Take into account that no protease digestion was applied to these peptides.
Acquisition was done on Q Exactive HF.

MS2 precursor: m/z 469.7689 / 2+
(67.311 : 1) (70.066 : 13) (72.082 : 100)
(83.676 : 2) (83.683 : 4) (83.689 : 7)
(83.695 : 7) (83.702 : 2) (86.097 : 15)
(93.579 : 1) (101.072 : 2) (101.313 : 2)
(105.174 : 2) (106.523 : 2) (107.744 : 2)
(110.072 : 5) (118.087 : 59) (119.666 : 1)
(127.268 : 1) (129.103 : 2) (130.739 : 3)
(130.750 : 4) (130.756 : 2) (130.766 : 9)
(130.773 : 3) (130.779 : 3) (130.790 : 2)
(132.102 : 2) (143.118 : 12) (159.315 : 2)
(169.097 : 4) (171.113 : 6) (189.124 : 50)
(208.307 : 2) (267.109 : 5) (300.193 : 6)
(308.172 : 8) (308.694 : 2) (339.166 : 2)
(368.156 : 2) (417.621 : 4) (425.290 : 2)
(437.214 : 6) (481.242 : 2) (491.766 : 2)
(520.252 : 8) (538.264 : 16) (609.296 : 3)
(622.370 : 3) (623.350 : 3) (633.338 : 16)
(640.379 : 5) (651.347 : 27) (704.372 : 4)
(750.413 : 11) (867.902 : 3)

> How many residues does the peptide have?
Peptide length = 9 residues.

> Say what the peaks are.
y1: 118.09
y2: 189.12
b2: 171.11
b3: 308.17
b4: 437.21
b5: 538.26
b6: 651.35
b7: 750.41
b5-H2O: 520.25
b6-H2O: 633.34
a2: 143.12
a6: 623.35
internal HE: 267.11
internal HET: 368.16
internal HETL: 481.24
imm. V: 72.08
imm. L/I: 86.10
imm. H: 110.07

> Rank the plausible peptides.
AVHETLVAV [99%]